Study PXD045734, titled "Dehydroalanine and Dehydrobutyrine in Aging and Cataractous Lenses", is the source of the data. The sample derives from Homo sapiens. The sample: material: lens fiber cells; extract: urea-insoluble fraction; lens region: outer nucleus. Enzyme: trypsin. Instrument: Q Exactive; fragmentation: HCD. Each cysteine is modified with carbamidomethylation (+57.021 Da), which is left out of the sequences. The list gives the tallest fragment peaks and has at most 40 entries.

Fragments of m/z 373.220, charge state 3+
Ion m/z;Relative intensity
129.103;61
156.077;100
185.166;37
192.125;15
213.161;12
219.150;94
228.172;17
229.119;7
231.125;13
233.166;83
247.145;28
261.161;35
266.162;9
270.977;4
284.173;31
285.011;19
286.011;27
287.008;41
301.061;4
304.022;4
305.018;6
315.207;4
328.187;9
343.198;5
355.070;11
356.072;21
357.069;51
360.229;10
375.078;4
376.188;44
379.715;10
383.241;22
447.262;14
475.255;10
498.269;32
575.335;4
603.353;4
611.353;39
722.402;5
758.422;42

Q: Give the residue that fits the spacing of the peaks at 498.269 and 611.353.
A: The gap is 113.084, which matches leucine or isoleucine (L/I), residue mass 113.084.

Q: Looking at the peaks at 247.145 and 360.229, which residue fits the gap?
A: With a residue mass of 113.084, leucine or isoleucine (L/I) matches the gap of 113.084.

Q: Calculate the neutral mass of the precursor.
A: Neutral mass = 3 × (m/z − 1.00728) = 1116.638 Da.

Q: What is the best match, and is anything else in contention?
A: FVIFLDVKH
Est. probability: 0.99

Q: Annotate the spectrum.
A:
156.077: y1+
185.166: VI-CO internal
192.125: y3++
213.161: VI internal
219.150: a2+
228.172: VK internal
229.119: LD internal
233.166: IF-CO internal
247.145: b2+
261.161: IF internal
266.162: y2-H2O+
284.173: y2+
328.187: LDV internal
343.198: DVK internal
360.229: b3+
376.188: FLD internal
379.715: y6++
383.241: y3+
475.255: FLDV internal
498.269: y4+
611.353: y5+
758.422: y6+

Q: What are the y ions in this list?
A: y1, y2, y3, y4, y5 and y6.